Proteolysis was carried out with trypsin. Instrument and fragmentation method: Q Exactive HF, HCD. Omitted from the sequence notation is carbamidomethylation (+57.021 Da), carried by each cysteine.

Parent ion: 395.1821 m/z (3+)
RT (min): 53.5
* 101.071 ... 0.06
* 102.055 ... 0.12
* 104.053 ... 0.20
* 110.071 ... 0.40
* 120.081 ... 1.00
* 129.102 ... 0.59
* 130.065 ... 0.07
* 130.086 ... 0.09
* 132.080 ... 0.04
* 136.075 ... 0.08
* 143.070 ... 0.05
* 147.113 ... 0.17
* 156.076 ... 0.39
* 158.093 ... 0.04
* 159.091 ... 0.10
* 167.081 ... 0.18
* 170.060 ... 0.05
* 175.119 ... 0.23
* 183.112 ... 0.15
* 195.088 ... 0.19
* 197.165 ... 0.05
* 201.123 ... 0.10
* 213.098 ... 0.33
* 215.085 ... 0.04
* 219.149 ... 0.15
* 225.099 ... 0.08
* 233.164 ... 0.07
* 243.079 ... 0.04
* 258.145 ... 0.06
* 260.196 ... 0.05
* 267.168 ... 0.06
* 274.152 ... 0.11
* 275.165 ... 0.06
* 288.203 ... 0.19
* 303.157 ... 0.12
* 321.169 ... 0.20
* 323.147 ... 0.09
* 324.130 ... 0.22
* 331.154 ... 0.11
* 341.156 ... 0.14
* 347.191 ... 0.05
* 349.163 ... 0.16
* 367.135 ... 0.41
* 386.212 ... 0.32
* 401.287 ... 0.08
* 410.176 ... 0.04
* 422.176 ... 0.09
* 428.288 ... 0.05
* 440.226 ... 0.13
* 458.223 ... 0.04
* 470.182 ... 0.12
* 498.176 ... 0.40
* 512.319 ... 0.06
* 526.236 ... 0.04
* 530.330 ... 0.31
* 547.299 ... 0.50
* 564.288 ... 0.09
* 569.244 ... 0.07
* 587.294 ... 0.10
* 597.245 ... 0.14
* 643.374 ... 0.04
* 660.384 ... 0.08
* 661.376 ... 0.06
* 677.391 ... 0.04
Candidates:
1) HGGDMVFVQGH, 99%
Molecular formula: C51H74N16O15S | Error: +0.4 ppm | Intensity explained: 44% | Bond coverage: 8 of 10 | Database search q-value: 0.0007 | Measured neutral mass: 1182.524 Da | Order taken from the database: H1-G2, G3-D4
Assigned peaks: y1 156.076 | y2 213.098 | y3 341.156 | y4 440.226 | y5 587.294 | b2 195.088 | b4 367.135 | b5 498.176 | b6 597.245 | y3-H2O 323.147 | y3-NH3 324.130 | a5 470.182 | imm. Q 101.071 | imm. M 104.053 | imm. H 110.071 | imm. F 120.081